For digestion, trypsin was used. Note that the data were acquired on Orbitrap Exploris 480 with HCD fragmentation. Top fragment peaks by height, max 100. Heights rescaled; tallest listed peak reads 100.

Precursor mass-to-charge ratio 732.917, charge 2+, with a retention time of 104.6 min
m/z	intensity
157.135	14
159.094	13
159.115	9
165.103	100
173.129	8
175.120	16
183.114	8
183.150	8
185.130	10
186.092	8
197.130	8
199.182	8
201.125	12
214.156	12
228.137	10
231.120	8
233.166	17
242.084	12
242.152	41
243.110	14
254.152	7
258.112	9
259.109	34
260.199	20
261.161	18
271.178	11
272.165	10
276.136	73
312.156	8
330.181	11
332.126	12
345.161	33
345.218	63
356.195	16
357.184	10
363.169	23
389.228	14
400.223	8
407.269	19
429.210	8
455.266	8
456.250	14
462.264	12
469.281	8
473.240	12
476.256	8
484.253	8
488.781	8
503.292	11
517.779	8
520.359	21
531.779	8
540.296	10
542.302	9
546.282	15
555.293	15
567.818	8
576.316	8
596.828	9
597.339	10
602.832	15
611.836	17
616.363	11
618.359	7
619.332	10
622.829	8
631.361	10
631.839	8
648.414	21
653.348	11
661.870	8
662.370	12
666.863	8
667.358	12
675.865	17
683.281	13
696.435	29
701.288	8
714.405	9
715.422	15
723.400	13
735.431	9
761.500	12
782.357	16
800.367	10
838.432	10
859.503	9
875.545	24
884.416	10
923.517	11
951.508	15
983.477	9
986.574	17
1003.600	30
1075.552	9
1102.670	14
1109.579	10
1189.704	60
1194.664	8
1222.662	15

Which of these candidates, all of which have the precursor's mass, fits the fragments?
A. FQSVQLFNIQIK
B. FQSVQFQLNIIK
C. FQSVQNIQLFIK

The peptide is FQSVQNIQLFIK (C). Matching the b and y ions to the spectrum gives 7 for A, 7 for B and 11 for C.

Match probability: 99%
Ion assignments:
260.199  y2 +IK
407.269  y3 +F
520.359  y4 +L
648.414  y5 +Q
761.500  y6 +I
875.545  y7 +N
1003.600  y8 +Q
1102.670  y9 +V
1189.704  y10 +S
276.136  b2 +FQ
363.169  b3 +S
986.574  y8-NH3
259.109  b2-NH3
345.161  b3-H2O
356.195  int QNI
429.210  int SVQN
455.266  int VQNI
469.281  int NIQL
484.253  int QNIQ